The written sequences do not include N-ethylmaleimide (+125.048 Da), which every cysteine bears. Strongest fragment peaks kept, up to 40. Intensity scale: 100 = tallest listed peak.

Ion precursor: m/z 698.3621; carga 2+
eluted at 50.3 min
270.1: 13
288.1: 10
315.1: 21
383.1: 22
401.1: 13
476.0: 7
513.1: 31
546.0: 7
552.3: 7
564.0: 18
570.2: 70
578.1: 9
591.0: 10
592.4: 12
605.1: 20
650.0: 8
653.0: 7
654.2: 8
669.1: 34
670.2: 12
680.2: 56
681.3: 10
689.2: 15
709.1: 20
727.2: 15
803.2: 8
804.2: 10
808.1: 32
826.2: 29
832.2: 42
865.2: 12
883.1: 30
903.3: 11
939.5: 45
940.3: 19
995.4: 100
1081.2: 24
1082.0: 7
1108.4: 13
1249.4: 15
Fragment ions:
y3+ +PAK	315.1
y5+ +PT	513.1
y6+ +G	570.2
y7+ +V	669.1
y8+ +Y	832.2
y9+ +Y	995.4
y10+ +I	1108.4
y11++ +T	605.1
b3+ +DAT	288.1
b4+ +I	401.1
b5+ +Y	564.0
b6+ +Y	727.2
b7+ +V	826.2
b8+ +G	883.1
b10+ +PT	1081.2
b12+ +PA	1249.4
y6-H2O+	552.3
b3-H2O+	270.1
b4-H2O+	383.1
b5-H2O+	546.0
b6-H2O+	709.1
b7-H2O+	808.1
b8-H2O+	865.2
precursor-H2O++	689.2
y7+ isotope	670.2
Leading candidate: DATIYYVGPTPAK (0.99)
Mods: none; Theoretical neutral mass: 1394.7082 Da; Precursor error: +1.0 ppm; Backbone bonds with an ion: 9 of 12; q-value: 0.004

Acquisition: Digestion protease: trypsin. Note that the data were acquired on Orbitrap Fusion Lumos with CID fragmentation. Fragment tolerance: 0.5 m/z.